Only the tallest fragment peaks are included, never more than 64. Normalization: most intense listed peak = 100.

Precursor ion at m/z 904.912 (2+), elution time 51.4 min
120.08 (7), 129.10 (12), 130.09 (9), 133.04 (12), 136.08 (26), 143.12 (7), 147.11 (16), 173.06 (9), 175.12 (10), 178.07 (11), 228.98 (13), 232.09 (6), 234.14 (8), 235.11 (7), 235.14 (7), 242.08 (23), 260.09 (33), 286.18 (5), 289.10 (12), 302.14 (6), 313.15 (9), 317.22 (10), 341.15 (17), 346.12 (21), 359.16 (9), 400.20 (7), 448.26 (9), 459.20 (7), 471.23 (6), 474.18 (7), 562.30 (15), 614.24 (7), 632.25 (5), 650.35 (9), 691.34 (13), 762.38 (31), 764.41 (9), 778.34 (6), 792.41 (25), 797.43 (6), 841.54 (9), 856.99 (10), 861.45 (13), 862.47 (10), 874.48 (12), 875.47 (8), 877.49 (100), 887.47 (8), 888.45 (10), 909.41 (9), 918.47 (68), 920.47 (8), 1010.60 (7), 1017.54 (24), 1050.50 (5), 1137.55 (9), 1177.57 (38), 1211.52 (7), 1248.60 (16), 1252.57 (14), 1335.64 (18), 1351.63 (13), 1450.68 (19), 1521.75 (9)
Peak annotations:
| m/z | ion |
|---|---|
| 147.11 | y1 +K |
| 317.22 | y3 +GI |
| 448.26 | y4 +M |
| 562.30 | y5 +N |
| 691.34 | y6 +E |
| 762.38 | y7 +A |
| 861.45 | y8 +V |
| 918.47 | y9 +G |
| 1017.54 | y10 +V |
| 1177.57 | y11 +C(cam) |
| 1248.60 | y12 +A |
| 1335.64 | y13 +S |
| 1450.68 | y14 +D |
| 173.06 | b2 +N(deam)G |
| 260.09 | b3 +S |
| 359.16 | b4 +V |
| 474.18 | b5 +D |
| 632.25 | b7 +SA |
| 129.10 | y1-H2O |
| 130.09 | y1-NH3 |
| 242.08 | b3-H2O |
| 341.15 | b4-H2O |
| 614.24 | b7-H2O |
| 232.09 | a3 |
| 302.14 | int. SVD |
| 133.04 | Imm-C(cam) |
Suggested sequence: N(deam)GSVDSAC(cam)VGVAENMGIK (confident)
Calculated mass: 1807.8080 Da
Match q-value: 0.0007
Residues the ladder does not order: N1-G2, G16-I17

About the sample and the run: The proteins were cleaved with trypsin. Mass spectrometer: Orbitrap Exploris 480. Fragmentation method: HCD.